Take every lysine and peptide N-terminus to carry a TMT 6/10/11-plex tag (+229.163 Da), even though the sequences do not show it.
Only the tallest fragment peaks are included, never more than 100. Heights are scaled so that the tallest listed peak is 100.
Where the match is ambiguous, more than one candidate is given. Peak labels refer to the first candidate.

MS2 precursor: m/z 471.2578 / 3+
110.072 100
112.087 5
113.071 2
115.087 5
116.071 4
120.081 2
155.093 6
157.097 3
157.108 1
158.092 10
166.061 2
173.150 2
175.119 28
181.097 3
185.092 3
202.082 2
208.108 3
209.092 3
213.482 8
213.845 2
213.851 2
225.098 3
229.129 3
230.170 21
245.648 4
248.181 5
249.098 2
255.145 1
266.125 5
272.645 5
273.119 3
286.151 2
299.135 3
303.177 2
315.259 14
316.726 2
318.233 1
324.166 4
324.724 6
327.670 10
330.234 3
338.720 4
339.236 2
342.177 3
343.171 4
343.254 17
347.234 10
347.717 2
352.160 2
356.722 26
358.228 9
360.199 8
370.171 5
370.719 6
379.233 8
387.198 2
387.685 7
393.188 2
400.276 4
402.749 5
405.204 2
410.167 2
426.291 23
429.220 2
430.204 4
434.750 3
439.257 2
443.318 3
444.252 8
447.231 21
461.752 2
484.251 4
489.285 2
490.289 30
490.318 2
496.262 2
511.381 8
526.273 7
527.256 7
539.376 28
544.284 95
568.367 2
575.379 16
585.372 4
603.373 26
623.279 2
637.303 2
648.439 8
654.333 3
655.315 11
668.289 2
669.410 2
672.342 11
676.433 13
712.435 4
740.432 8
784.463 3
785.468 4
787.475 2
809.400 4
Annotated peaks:
* 175.119 = y1
* 303.177 = y3
* 360.199 = y4
* 447.231 = y5
* 544.284 = y6
* 272.645 = y6++
* 672.342 = y7
* 809.400 = y8
* 405.204 = y8++
* 343.254 = b1
* 490.289 = b2
* 603.373 = b3
* 740.432 = b4
* 370.719 = b4++
* 434.750 = b5++
* 157.108 = y1-H2O
* 158.092 = y1-NH3
* 229.129 = y2-NH3
* 286.151 = y3-NH3
* 343.171 = y4-NH3
* 429.220 = y5-H2O
* 430.204 = y5-NH3
* 526.273 = y6-H2O
* 527.256 = y6-NH3
* 654.333 = y7-H2O
* 655.315 = y7-NH3
* 327.670 = y7-H2O++
* 426.291 = b2-CH4SO
* 539.376 = b3-CH4SO
* 676.433 = b4-CH4SO
* 315.259 = a1
* 575.379 = a3
* 712.435 = a4
* 157.097 = PS-CO internal
* 185.092 = PS internal
* 202.082 = SGG internal
* 266.125 = HQ internal
* 273.119 = SGGA internal
* 299.135 = PSGG internal
* 370.171 = QPSG internal
* 110.072 = imm(H)
* 112.087 = imm(R-NH3)
* 230.170 = intact tag
Proposed peptide: IM[Oxidation]IHQPSGGAR (confidence 99%)
PTMs: oxidation on M2; Elemental formula: C57[13C]4H103N18[15N]O17S; Calculated mass: 1410.7605 Da; Precursor error: -6.3 ppm; Explained intensity: 72%; Bonds covered: 9 of 10; Source protein: ATP-dependent Clp protease proteolytic subunit (CLPP, F6UF15); Position in protein: 269-279; Species: Equus caballus; Measured neutral mass: 1410.752 Da; Stretches of unproven order: G9-A10

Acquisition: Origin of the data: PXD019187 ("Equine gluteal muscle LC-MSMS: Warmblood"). The sample derives from Equus caballus. Sample conditions: strain: Warmblood; material: gluteus medius muscle; mixed groups: myofibrillar myopathy and control horses in one TMT10 set; extract: RIPA buffer protein extract, tryptic peptides. Proteins were cut into peptides with trypsin. The measurements were made on Q Exactive HF.